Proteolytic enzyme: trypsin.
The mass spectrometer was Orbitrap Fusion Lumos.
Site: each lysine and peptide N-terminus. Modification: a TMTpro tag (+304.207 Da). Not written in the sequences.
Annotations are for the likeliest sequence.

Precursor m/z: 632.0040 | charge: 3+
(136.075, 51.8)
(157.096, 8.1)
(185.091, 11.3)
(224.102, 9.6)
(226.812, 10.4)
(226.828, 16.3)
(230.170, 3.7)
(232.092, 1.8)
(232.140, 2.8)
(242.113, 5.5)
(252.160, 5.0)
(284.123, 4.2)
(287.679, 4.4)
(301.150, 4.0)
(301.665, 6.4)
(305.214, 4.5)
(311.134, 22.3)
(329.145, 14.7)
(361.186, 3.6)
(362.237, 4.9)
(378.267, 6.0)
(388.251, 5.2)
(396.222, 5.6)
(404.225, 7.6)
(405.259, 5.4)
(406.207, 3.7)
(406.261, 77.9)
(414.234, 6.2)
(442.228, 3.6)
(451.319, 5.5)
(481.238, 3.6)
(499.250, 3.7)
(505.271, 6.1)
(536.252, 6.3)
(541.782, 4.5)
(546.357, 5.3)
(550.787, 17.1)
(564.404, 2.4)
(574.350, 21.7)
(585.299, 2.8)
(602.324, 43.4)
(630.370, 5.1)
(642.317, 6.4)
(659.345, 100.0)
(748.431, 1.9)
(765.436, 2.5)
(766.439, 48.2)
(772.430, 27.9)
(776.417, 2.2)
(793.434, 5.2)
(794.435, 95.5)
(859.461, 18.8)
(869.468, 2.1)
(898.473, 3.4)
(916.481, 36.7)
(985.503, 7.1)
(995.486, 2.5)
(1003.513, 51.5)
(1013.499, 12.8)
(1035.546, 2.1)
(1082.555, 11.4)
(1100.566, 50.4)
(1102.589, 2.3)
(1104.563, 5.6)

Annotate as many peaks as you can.
232.140 is y2+; 404.225 is y4+; 505.271 is y5+; 602.324 is y6+; 301.665 is y6++; 659.345 is y7+; 772.430 is y8+; 859.461 is y9+; 916.481 is y10+; 1003.513 is y11+; 1100.566 is y12+; 550.787 is y12++; 406.261 is b1+; 574.350 is b3+; 794.435 is b5+; 1035.546 is b8+; 585.299 is y6-NH3+; 642.317 is y7-NH3+; 898.473 is y10-H2O+; 985.503 is y11-H2O+; 1082.555 is y12-H2O+; 541.782 is y12-H2O++; 776.417 is b5-H2O+; 1104.563 is b9-H2O+; 378.267 is a1+; 546.357 is a3+; 766.439 is a5+; 157.096 is internal PS-CO; 185.091 is internal PS; 224.102 is internal PSG-H2O; 232.092 is internal SGS; 242.113 is internal PSG; 329.145 is internal PSGS; 442.228 is internal PSGSL; 499.250 is internal PSGSLG; 136.075 is imm(Y); 305.214 is whole tag

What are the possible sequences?
TPAGYPSGSLGPTTAGR
Est. probability: 0.99

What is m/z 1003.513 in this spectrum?
m/z: 1003.513 | Ion: y11+ | Description: the last 11 residues (SGSLGPTTAGR), charge 1+